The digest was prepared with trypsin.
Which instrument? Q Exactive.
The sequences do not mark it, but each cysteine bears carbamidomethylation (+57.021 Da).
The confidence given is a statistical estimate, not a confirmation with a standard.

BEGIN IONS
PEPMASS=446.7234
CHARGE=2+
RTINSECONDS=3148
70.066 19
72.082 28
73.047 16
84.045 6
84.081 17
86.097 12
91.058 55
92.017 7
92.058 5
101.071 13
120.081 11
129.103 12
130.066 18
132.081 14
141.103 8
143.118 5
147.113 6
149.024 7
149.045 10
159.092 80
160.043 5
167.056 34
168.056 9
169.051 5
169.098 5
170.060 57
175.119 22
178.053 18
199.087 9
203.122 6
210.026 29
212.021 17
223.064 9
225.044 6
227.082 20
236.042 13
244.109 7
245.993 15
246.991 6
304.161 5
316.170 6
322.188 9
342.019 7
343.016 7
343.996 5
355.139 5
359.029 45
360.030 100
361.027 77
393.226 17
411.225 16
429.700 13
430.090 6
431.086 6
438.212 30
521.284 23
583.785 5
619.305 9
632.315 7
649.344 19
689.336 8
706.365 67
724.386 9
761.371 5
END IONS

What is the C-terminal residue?
R, that is, arginine.

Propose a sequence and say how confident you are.
- WGQQAFR: very strong, 99%

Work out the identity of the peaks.
  175.119 y1+
  322.188 y2+
  393.226 y3+
  521.284 y4+
  649.344 y5+
  706.365 y6+
  244.109 b2+
  632.315 y5-NH3+
  689.336 y6-NH3+
  355.139 b3-NH3+
  438.212 precursor-NH3++
  84.045 immonium Q-NH3
  101.071 immonium Q
  120.081 immonium F
  159.092 immonium W

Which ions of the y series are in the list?
y1, y2, y3, y4, y5 and y6.

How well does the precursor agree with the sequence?
The expected m/z is 446.7248, making the error -3.2 ppm.

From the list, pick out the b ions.
b2.

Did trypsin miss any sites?
There are none.